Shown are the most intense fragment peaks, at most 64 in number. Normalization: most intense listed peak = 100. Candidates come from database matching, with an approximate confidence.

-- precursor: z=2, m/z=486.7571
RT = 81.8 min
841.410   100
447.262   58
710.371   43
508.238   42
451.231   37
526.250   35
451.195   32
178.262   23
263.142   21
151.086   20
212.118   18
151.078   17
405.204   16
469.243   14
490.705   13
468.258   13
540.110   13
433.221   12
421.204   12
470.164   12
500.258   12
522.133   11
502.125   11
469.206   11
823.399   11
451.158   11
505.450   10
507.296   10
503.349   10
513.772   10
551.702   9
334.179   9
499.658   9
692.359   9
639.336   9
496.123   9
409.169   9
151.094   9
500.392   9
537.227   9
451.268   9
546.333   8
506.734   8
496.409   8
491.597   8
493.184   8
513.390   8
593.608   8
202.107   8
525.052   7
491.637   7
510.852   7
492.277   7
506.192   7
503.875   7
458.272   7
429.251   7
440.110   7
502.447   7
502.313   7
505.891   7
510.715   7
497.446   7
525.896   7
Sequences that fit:
* EPEAVLAML (almost certain, 99%)
Modified residues: none | Precursor mass error: -0.1 ppm | Explained intensity: 39% | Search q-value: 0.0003 | From protein: Integrator complex assembly factor BRAT1 (BRAT1, Q6PJG6) | Protein positions: 768-776 | Observed mass: 971.500 Da | Order not shown by the fragments: E1-A4
Annotation:
841.410   100 b8
447.262   58 y4
710.371   43 b7
508.238   42 b5-H2O
451.231   37 unassigned
526.250   35 b5
451.195   32 unassigned
178.262   23 unassigned
263.142   21 y2
151.086   20 unassigned
212.118   18 unassigned
151.078   17 unassigned
405.204   16 unassigned
469.243   14 unassigned
490.705   13 unassigned
468.258   13 unassigned
540.110   13 unassigned
433.221   12 unassigned
421.204   12 unassigned
470.164   12 unassigned
500.258   12 unassigned
522.133   11 unassigned
502.125   11 unassigned
469.206   11 unassigned
823.399   11 b8-H2O
451.158   11 unassigned
505.450   10 unassigned
507.296   10 unassigned
503.349   10 unassigned
513.772   10 unassigned
551.702   9 unassigned
334.179   9 y3
499.658   9 unassigned
692.359   9 b7-H2O
639.336   9 b6
496.123   9 unassigned
409.169   9 b4-H2O
151.094   9 unassigned
500.392   9 unassigned
537.227   9 unassigned
451.268   9 unassigned
546.333   8 y5
506.734   8 unassigned
496.409   8 unassigned
491.597   8 unassigned
493.184   8 unassigned
513.390   8 unassigned
593.608   8 unassigned
202.107   8 unassigned
525.052   7 unassigned
491.637   7 unassigned
510.852   7 unassigned
492.277   7 unassigned
506.192   7 unassigned
503.875   7 unassigned
458.272   7 unassigned
429.251   7 y4-H2O
440.110   7 unassigned
502.447   7 unassigned
502.313   7 unassigned
505.891   7 unassigned
510.715   7 unassigned
497.446   7 unassigned
525.896   7 unassigned

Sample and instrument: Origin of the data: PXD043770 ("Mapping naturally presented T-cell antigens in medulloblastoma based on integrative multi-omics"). Biological source: Homo sapiens. Recorded for this sample: material: brain tumor tissue; clinical group: medulloblastoma; extract: HLA class I immunoprecipitation (W6/32). These peptides were analyzed without prior protease digestion. Instrument: Orbitrap Fusion Lumos; fragmentation: CID.